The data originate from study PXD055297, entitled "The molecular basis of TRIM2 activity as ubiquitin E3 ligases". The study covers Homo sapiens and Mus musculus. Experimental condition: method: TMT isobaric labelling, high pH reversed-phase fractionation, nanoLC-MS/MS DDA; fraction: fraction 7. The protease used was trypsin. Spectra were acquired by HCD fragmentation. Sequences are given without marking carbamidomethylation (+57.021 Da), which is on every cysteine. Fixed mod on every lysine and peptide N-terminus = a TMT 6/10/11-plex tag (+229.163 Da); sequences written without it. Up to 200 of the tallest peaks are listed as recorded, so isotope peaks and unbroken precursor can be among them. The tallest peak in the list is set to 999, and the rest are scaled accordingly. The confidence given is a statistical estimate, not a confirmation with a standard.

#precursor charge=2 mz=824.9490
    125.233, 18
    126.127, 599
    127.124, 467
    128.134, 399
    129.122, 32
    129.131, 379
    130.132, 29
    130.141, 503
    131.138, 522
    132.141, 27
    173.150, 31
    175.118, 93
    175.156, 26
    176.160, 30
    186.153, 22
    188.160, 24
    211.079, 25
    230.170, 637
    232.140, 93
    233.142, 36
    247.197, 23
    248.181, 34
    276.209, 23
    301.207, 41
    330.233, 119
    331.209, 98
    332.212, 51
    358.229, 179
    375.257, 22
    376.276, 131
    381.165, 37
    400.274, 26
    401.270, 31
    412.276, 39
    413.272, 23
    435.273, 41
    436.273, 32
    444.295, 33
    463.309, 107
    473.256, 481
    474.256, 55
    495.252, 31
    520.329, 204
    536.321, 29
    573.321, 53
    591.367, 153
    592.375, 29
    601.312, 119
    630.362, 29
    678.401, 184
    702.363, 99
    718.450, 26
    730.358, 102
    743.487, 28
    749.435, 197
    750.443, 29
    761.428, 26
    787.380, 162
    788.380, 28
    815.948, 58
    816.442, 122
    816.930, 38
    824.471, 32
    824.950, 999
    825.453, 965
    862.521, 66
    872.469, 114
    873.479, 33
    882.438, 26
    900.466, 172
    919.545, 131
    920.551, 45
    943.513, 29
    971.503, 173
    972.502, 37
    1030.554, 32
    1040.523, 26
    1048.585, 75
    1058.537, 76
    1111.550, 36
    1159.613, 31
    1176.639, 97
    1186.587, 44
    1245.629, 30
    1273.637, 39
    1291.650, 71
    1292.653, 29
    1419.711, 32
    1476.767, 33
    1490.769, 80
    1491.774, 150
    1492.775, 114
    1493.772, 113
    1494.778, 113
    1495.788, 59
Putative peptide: QDQEGLASAGSK
How sure: near certain
Also possible: nothing close
Modifications: only the fixed ones
Formula: C63[13C]8H119N17[15N]2O25
Calculated mass: 1647.8834 Da
Precursor mass error: +0.1 ppm
Explained intensity: 82%
Taxon: Mus musculus
Ion assignments:
- precursor++, 824.950
- precursor++ M+1, 825.453
- intact tag, 230.170
- reporter ion, 126.127
- reporter ion, 131.138
- reporter ion, 130.141
- b2, 473.256
- reporter ion, 127.124
- reporter ion, 128.134
- reporter ion, 129.131
- y3, 520.329
- y6, 749.435
- y5, 678.401
- b1, 358.229
- b7, 971.503
- b6, 900.466
- b5, 787.380
- y4, 591.367
- y8, 919.545
- y1, 376.276
- precursor-NH3++, 816.442
- a1, 330.233
- b3, 601.312
- a6, 872.469
- y2, 463.309
- b4, 730.358
- a4, 702.363
- y10, 1176.639
- b8, 1058.537
- y9, 1048.585
- y7, 862.521
- precursor-H2O++, 815.948
- b2 M+1, 474.256
- a3, 573.321
- y8 M+1, 920.551
- b10, 1186.587
- b11, 1273.637
- b7 M+1, 972.502
- b9-H2O, 1111.550
- a6 M+1, 873.479
- y10-NH3, 1159.613
- a11, 1245.629
- reporter ion, 130.132
- y6 M+1, 750.443
- y4 M+1, 592.375
- b5 M+1, 788.380
- reporter ion M+1, 132.141
- b8-H2O, 1040.523